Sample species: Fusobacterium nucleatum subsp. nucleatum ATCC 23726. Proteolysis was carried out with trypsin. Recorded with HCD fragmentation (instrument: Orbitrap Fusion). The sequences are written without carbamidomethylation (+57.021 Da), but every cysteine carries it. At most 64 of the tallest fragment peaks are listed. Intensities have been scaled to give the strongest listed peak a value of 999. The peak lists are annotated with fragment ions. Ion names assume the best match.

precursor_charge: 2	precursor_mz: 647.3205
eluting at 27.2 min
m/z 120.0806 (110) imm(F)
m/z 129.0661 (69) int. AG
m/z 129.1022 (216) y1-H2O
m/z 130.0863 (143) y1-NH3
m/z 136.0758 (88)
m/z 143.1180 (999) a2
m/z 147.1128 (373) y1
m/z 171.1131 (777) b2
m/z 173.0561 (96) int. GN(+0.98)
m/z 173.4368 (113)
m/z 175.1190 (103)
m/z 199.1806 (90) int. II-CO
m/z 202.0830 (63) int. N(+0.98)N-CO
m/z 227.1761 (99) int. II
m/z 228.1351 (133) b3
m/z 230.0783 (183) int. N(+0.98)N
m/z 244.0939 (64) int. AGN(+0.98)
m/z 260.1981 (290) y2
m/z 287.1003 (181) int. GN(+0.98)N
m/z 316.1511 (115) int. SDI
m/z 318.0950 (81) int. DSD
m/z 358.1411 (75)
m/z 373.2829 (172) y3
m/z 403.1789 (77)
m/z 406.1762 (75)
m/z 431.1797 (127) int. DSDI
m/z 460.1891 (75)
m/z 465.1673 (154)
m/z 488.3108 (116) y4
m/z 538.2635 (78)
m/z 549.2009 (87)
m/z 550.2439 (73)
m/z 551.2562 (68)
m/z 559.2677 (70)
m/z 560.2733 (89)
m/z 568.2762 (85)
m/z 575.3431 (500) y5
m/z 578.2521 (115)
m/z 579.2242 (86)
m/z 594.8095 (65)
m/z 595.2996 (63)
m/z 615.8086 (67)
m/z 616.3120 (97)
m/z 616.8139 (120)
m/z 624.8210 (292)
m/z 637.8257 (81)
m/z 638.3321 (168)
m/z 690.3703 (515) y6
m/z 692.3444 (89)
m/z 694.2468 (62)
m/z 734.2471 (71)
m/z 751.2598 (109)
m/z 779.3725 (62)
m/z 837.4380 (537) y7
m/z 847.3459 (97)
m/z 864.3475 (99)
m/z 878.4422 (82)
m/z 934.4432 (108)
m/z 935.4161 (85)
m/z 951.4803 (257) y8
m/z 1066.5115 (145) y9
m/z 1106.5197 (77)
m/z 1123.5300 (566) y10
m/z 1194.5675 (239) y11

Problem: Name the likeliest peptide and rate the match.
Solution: VAGN(+0.98)NFDSDIIK
Assignment confidence: 0.98

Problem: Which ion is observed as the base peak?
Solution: It is a2 at m/z 143.1180: the first 2 residues (VA), charge 1+, minus CO.

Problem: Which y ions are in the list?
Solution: y1, y2, y3, y4, y5, y6, y7, y8, y9, y10 and y11.